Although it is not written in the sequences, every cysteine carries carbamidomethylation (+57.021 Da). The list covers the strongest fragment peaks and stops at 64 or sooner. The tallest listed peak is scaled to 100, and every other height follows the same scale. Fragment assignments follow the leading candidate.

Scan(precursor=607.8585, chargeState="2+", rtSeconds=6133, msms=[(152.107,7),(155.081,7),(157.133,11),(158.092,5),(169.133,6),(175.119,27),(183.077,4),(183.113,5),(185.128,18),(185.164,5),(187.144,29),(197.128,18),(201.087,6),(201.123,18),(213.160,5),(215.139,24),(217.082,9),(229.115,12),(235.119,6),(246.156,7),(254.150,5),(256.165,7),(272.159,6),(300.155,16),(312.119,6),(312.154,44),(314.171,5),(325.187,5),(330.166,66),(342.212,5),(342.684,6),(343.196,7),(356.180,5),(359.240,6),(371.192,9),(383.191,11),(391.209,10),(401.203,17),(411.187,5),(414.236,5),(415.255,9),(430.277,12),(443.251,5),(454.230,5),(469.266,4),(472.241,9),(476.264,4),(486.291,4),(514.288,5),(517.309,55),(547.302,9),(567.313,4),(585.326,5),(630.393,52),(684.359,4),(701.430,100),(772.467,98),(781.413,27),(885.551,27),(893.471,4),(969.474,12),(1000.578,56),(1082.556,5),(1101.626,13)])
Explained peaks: 175.12 (y1); 246.16 (y2); 359.24 (y3); 430.28 (y4); 517.31 (y5); 630.39 (y6); 701.43 (y7); 772.47 (y8); 885.55 (y9); 1000.58 (y10); 1101.63 (y11); 215.14 (b2); 330.17 (b3); 443.25 (b4); 514.29 (b5); 585.33 (b6); 158.09 (y1-NH3); 342.21 (y3-NH3); 197.13 (b2-H2O); 312.15 (b3-H2O); 567.31 (b6-H2O); 187.14 (a2); 415.26 (a4); 486.29 (a5); 157.13 (internal-LA-CO); 183.11 (internal-IS-H2O); 185.13 (internal-LA); 201.12 (internal-IS); 217.08 (internal-TD); 254.15 (internal-AIS-H2O); 256.17 (internal-LAA); 272.16 (internal-AIS); 300.16 (internal-DLA); 343.20 (internal-AAIS); 371.19 (internal-DLAA); 401.20 (internal-TDLA)
Candidates, best first:
1. LTDLAAISALAR 99%
Modified residues: none
Chemical formula: C53H95N15O17
Calculated monoisotopic mass: 1213.7030 Da
Matched intensity: 80%
Backbone bonds with an ion: 11 of 11
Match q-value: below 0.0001
Measured neutral mass: 1213.702 Da
Residues the ladder does not order: none
Apparently also in the isolation window: QAEVLAELGMPHAIGMR, charge 3, m/z 608.31; its peaks: 476.26 (y4); 547.30 (y5); 684.36 (y6); 781.41 (y7); 969.47 (y9); 1082.56 (y10)

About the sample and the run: Species in the dataset: Alteromonas macleodii and Ruegeria pomeroyi DSS-3. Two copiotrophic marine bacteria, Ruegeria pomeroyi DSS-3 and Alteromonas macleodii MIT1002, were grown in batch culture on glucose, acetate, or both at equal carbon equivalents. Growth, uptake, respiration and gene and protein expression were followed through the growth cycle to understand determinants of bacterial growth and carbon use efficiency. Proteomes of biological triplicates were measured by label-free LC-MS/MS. Sample details: strain: DSS-3; material: cells; medium: glucose + acetate. enzyme=trypsin. Measured on Orbitrap Fusion.